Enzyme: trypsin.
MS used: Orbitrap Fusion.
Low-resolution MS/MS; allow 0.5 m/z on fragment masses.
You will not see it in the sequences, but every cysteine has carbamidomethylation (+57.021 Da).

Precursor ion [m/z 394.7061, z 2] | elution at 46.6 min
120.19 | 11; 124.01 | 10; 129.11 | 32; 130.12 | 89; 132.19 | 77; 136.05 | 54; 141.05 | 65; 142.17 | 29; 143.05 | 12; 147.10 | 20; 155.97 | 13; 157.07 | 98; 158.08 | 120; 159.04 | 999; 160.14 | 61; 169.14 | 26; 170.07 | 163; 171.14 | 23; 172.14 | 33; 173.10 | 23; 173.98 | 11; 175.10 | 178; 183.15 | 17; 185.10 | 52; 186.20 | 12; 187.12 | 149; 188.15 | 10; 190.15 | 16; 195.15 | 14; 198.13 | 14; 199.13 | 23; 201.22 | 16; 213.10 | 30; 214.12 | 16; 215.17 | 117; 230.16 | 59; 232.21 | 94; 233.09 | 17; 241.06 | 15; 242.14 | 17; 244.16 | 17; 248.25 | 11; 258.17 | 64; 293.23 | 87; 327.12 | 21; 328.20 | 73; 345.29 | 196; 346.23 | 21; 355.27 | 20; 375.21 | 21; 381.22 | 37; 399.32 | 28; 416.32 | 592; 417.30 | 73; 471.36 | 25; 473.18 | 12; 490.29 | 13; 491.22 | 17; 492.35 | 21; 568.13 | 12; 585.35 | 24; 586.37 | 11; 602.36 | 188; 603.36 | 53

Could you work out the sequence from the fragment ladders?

The neutral mass of the precursor (m/z 394.7061, 2+) is 787.398 Da.

Stepping through the y ions from the C-terminus, beginning from water plus a proton (19.018):
y1 175.10: +156.08 = R
y2 232.21: +57.11 = G
y3 345.29: +113.08 = L/I
y4 416.32: +71.03 = A
y5 602.36: +186.04 = W
Mass difference, last y ion to MH+: 186.04 = possibly W, or A + D, or E + G, or S + V (order not shown)

Sequence with mass gaps: [186.04 Da]WALGR. Any L could be I.

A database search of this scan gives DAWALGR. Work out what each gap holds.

DA accounts for the 186.04 gap (calc. 186.064).
Peptide mass: 787.398 Da (calculated).

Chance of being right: 99%
Matched peaks: {"y1-H2O": 157.07, "y1-NH3": 158.08, "b2-H2O": 169.14, "b2-NH3": 170.07, "y1": 175.10, "b2": 187.12, "y2-NH3": 215.17, "y2": 232.21, "y3-NH3": 328.20, "y3": 345.29, "y4-NH3": 399.32, "y4": 416.32, "y4 M+1": 417.30, "y5-NH3": 585.35, "y5-NH3 M+1": 586.37, "y5": 602.36, "y5 M+1": 603.36}